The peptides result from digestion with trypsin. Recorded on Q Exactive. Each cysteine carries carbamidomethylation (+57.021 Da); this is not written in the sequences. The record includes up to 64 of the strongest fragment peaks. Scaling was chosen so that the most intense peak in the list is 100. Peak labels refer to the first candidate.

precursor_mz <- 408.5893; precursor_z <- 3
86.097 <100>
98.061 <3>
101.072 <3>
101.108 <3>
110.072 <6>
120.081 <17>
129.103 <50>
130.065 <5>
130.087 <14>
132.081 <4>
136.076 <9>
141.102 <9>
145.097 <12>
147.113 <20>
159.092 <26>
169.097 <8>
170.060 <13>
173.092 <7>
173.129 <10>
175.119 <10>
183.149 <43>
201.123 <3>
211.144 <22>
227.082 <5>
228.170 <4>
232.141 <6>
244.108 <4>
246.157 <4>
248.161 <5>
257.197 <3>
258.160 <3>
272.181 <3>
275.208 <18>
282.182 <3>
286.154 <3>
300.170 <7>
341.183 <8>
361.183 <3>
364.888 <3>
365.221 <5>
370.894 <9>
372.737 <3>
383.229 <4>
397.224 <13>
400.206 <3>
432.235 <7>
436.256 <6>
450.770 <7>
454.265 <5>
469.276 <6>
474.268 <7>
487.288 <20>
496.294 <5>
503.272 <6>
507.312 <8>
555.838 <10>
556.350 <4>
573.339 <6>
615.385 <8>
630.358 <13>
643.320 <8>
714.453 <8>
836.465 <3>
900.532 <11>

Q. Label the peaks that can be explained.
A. imm(L/I) = 86.097, y1-H2O = 129.103, a2 = 183.149, imm(W) = 159.092, b2 = 211.144, y1 = 147.113, y4 = 487.288, y2 = 275.208, y1-NH3 = 130.087, int(PLW) = 397.224, y7 = 900.532, y9++ = 555.838, y9+++ = 370.894, y6 = 714.453, int(KPD) = 341.183, y8++ = 507.312, y5 = 615.385, int(LW) = 300.170, y7++ = 450.770, y4-H2O = 469.276, int(PLWV) = 496.294, int(VK) = 228.170, int(WV-CO) = 258.160, y2-H2O = 257.197, int(WV) = 286.154, imm(K) = 101.108

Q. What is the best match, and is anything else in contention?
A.
1) LPLWVKPDKK [very strong, 99%]